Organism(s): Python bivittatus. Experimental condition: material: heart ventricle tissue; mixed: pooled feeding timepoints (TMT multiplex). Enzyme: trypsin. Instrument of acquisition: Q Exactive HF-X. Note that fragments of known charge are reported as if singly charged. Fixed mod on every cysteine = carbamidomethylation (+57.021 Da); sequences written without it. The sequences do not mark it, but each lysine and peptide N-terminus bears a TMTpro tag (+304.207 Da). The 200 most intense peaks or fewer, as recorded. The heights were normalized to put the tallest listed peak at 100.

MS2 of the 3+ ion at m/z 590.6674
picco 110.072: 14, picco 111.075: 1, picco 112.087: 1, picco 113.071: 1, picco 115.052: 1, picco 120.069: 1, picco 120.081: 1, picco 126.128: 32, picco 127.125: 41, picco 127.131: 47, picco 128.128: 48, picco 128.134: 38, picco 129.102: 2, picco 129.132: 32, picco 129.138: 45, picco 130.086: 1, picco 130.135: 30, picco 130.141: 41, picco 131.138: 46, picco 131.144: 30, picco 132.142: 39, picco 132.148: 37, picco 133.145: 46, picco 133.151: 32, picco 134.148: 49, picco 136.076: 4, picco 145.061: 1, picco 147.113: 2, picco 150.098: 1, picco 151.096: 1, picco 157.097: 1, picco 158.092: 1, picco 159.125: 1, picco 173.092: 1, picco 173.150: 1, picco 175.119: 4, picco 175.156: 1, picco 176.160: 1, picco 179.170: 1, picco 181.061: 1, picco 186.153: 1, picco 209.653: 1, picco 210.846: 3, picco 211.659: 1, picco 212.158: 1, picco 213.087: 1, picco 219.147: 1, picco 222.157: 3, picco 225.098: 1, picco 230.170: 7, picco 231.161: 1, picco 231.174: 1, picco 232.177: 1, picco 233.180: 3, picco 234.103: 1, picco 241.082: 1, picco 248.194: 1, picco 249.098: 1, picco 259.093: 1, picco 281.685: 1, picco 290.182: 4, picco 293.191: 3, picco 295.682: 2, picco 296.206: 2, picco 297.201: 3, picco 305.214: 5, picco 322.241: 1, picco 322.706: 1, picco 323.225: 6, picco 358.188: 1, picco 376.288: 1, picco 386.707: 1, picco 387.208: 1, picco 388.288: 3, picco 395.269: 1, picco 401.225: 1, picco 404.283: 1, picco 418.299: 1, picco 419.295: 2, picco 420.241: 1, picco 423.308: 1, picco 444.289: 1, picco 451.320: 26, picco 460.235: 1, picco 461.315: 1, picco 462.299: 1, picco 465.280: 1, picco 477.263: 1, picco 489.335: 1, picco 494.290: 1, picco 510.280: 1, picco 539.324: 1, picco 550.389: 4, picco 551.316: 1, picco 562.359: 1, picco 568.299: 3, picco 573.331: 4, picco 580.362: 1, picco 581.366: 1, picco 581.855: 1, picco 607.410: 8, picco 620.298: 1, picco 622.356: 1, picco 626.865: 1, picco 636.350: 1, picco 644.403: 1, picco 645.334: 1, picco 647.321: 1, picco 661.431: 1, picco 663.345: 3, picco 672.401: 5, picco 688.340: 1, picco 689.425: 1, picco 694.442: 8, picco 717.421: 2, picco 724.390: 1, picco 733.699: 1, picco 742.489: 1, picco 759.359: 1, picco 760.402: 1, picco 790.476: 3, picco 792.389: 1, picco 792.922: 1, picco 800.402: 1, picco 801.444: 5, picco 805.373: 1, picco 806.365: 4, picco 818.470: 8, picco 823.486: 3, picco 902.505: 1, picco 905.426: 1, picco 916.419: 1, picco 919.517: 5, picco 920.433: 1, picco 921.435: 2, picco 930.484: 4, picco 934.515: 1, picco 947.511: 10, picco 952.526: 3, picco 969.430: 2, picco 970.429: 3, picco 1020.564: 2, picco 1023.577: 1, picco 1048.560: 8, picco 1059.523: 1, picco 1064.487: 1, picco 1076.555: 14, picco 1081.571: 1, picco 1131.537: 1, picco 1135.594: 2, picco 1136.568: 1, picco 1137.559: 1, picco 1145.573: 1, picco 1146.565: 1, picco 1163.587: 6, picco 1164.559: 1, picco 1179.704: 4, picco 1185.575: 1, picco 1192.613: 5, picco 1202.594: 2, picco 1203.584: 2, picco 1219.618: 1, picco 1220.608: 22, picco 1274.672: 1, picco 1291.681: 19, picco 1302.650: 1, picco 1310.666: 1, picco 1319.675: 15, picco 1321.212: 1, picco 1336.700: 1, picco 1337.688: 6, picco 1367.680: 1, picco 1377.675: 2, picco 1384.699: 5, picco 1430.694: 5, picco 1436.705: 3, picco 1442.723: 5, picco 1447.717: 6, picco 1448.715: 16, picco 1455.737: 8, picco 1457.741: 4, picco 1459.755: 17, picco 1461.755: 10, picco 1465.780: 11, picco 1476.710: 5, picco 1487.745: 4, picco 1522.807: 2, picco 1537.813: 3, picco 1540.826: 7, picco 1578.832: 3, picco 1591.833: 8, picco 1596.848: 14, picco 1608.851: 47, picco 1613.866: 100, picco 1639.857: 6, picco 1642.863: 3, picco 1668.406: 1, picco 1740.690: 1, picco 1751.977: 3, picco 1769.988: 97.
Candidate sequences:
* REVEEESGVK (high)
Mods: only the fixed ones
Formula: C63[13C]14H130N16[15N]4O26
Monoisotopic mass: 1768.9816 Da
Error: -0.7 ppm
Cleavages seen: 9 of 9
Protein match: NAD-capped RNA hydrolase NUDT12 (NUDT12, A0A9F5IU16)
Protein positions: 366-375
Precursor neutral mass: 1768.980 Da
Order not shown by the fragments: none
Assignments: {"112.087": "immonium R-NH3", "126.128": "reporter ion", "127.125": "reporter ion", "127.131": "reporter ion", "128.128": "reporter ion", "128.134": "reporter ion", "129.132": "reporter ion", "129.138": "reporter ion", "130.135": "reporter ion", "130.141": "reporter ion", "131.138": "reporter ion", "131.144": "reporter ion", "132.142": "reporter ion", "132.148": "reporter ion", "133.145": "reporter ion", "133.151": "reporter ion", "134.148": "reporter ion", "231.161": "b1^2+", "295.682": "b2^2+", "305.214": "intact tag", "401.225": "b4-NH3^2+", "451.320": "y1", "461.315": "b1", "550.389": "y2", "562.359": "a2", "573.331": "b2-NH3", "607.410": "y3", "661.431": "a3", "672.401": "b3-NH3", "689.425": "b3", "694.442": "y4", "790.476": "a4", "801.444": "b4-NH3", "818.470": "b4", "823.486": "y5", "919.517": "a5", "930.484": "b5-NH3", "934.515": "y6-H2O", "947.511": "b5", "952.526": "y6", "1048.560": "a6", "1059.523": "b6-NH3", "1076.555": "b6", "1081.571": "y7", "1135.594": "a7", "1145.573": "b7-H2O", "1146.565": "b7-NH3", "1163.587": "b7", "1192.613": "a8", "1202.594": "b8-H2O", "1203.584": "b8-NH3", "1220.608": "b8", "1291.681": "y9-H2O", "1302.650": "b9-NH3", "1319.675": "b9", "1769.988": "precursor"}